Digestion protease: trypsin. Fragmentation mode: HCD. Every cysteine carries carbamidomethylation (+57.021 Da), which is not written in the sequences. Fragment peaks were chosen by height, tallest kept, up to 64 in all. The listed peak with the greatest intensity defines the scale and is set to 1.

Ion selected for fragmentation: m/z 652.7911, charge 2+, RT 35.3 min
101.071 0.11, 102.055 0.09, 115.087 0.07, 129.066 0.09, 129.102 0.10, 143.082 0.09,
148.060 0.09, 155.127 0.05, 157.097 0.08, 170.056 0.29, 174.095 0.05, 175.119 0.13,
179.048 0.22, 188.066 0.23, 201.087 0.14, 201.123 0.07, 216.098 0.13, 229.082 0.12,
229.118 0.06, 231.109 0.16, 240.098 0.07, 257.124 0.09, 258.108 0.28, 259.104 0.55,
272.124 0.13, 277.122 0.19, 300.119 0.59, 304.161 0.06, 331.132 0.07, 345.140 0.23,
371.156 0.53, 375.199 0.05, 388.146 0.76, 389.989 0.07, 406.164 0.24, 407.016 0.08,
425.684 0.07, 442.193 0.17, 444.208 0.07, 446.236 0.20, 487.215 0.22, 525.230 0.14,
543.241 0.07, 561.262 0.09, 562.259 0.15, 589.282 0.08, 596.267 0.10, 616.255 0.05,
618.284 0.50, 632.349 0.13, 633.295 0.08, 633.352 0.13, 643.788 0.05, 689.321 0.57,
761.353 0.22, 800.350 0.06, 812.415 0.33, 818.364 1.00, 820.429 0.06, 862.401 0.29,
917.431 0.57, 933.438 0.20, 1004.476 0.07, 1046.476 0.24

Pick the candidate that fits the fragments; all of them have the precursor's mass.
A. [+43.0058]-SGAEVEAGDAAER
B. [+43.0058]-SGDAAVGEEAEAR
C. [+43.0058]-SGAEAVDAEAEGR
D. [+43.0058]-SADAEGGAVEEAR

A, peptide [+43.0058]-SGAEVEAGDAAER. How many b and y ions does each candidate match? 15 for A, 5 for B, 7 for C and 4 for D.

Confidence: near certain, 99%
Peak assignments:
101.071 → GA-CO internal
102.055 → imm E
115.087 → AA-CO internal
129.066 → GA internal
143.082 → AA internal
170.056 → b2-H2O
175.119 → y1
188.066 → b2
201.087 → AE internal
201.123 → EV-CO internal
229.118 → EV internal
231.109 → a3
240.098 → GAE-H2O internal
258.108 → GAE internal
259.104 → b3
272.124 → AAE internal
304.161 → y2
375.199 → y3
388.146 → b4
446.236 → y4
487.215 → b5
561.262 → y5
616.255 → b6
618.284 → y6
643.788 → precursor-H2O++
689.321 → y7
800.350 → y8-H2O
818.364 → y8
917.431 → y9
1046.476 → y10